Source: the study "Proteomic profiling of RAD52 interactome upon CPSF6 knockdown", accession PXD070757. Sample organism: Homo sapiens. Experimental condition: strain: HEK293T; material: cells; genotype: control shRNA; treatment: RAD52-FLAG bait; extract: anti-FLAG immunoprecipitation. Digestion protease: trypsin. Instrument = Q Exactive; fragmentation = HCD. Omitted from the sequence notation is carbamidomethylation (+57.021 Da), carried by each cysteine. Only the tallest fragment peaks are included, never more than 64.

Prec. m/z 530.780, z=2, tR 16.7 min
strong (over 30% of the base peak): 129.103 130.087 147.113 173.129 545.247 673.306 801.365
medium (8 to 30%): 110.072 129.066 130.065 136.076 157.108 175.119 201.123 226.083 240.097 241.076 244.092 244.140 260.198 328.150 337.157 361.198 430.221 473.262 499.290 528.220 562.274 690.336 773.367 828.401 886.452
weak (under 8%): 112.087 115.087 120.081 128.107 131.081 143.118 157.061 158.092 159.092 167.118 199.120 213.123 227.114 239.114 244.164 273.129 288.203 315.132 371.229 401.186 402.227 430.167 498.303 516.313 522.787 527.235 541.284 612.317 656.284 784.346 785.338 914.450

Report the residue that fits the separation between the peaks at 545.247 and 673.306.
Difference 128.059, in line with glutamine (Q) (residue mass 128.059).

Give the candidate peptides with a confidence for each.
RSWDQQIK 0.99

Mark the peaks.
y1 147.113
y2 260.198
y4 516.313
b2 244.140
b3 430.221
b4 545.247
b4^2+ 273.129
b5 673.306
b5^2+ 337.157
b6 801.365
b6^2+ 401.186
b7 914.450
y1-H2O 129.103
y1-NH3 130.087
y3-NH3 371.229
y4-H2O 498.303
y4-NH3 499.290
b2-NH3 227.114
b4-H2O 527.235
b4-NH3 528.220
b5-NH3 656.284
b5-H2O^2+ 328.150
b6-NH3 784.346
a3 402.227
a6 773.367
a7 886.452
DQ internal 244.092
Imm-R-NH3 112.087
Imm-W 159.092

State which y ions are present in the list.
y1, y2 and y4.

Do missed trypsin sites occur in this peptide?
1 left uncut: after R1.

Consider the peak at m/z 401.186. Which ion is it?
The annotation at m/z 401.186 is b6^2+, which stands for the first 6 residues (RSWDQQ), charge 2+.